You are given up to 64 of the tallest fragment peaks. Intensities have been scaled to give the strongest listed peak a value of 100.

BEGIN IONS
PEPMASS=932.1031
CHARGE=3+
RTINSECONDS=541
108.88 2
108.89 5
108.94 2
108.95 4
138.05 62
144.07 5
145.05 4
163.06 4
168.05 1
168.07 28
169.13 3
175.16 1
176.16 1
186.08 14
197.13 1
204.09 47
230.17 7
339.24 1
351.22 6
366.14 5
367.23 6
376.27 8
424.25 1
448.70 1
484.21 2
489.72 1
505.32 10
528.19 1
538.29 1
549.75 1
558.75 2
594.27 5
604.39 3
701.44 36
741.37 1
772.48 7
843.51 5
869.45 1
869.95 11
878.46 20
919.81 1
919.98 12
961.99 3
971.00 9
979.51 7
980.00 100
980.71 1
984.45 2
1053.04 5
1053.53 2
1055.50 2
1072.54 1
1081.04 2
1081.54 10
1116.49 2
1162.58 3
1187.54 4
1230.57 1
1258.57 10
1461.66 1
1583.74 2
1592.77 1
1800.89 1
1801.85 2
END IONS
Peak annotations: ox HexNAc fragment 138.05; ox HexNAc fragment 144.07; ox HexNAc-2H2O 168.07; internal PV-28 169.13; ox HexNAc-H2O 186.08; internal PV 197.13; ox HexNAc 204.09; tag ion 230.17; a(1) 339.24; y(4)^2+ 351.22; ox HexHexNAc 366.14; b(1) 367.23; y(1) 376.27; b(2) 424.25; b(6)-17^2+ 448.70; b(7)-17^2+ 484.21; y(2) 505.32; ox Hex2HexNAc 528.19; b(3) 538.29; y(3) 604.39; y(4) 701.44; y(5) 772.48; y(6) 843.51; Y0^2+ 878.46; Y1^2+ 980.00; b(7) 984.45; Y1+Fuc^2+ 1053.04; b(8) 1055.50; Y2^2+ 1081.54; Y3^2+ 1162.58
Proposed sequence: (+229.16)-HGN(+1038.38)C(+57.02)SQAAPVEK(+229.16)
How sure: good
Formula: C108[13C]8H190N22[15N]2O52S | Calculated monoisotopic mass: 2793.2891 Da | Matched intensity: 78% | Organism: Gallus gallus | Observed mass: 2793.287 Da | Residues the ladder does not order: C4-Q6

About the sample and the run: The sample is from Gallus gallus. Protease used: trypsin. Instrument: Q Exactive Plus (fragmentation by HCD).